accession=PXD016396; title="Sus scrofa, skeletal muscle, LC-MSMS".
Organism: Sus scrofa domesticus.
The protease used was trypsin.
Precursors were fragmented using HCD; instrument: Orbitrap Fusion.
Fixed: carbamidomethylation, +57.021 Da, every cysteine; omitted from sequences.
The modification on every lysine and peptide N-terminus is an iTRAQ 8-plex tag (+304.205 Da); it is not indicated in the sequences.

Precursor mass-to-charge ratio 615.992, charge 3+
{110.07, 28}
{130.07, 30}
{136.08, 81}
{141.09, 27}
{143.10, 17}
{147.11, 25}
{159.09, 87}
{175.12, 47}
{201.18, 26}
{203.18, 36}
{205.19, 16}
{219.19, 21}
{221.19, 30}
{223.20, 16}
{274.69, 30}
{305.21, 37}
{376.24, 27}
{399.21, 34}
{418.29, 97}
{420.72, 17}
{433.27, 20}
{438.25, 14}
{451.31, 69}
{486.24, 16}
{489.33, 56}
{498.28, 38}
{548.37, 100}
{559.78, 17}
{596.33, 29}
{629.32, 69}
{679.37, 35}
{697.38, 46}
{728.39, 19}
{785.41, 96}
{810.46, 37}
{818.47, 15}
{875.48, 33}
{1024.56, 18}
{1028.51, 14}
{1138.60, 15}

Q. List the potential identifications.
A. LAQSNGWGVMVSHR [confident]

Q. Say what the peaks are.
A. 418.29 (b1); 785.41 (y7); 159.09 (immonium W); 629.32 (y5); 489.33 (b2); 175.12 (y1); 498.28 (y4); 399.21 (y3); 875.48 (b6); 110.07 (immonium H); 728.39 (y6); 486.24 (y8++); 818.47 (b5); 1028.51 (y9)

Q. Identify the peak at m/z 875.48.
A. What appears at m/z 875.48 is b6, namely the first 6 residues (LAQSNG), charge 1+.